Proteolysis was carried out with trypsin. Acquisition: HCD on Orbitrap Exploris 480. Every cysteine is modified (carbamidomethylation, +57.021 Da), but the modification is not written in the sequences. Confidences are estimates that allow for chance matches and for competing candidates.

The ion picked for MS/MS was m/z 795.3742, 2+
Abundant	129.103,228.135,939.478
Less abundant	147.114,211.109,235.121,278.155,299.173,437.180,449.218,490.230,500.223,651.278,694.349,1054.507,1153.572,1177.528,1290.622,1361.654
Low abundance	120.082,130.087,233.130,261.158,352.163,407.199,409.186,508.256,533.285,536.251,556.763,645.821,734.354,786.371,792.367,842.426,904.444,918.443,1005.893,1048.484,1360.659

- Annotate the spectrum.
  147.114 y1 +K, 278.155 y2 +M, 407.199 y3 +E, 842.426 y7, 939.478 y8 +P, 1054.507 y9 +D, 1153.572 y10 +V, 645.821 y11^2+ +H, 694.349 y12^2+ +P, 437.180 b4, 536.251 b5 +V, 651.278 b6 +D, 500.223 b9^2+ +PHN, 556.763 b10^2+ +L, 129.103 y1-18, 130.087 y1-17, 409.186 a4, 508.256 a5, 786.371 parent-18^2+, 228.135 int. NL, 235.121 int. PH, 299.173 int. NLA, 352.163 int. HVD, 449.218 int. PHVD, 533.285 int. PHNLA

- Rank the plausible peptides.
  DSPHVDPHNLAEMK
ID confidence: almost certain, 99%

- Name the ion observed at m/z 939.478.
  Ion y8 is the peak at m/z 939.478: the last 8 residues (PHNLAEMK), charge 1+.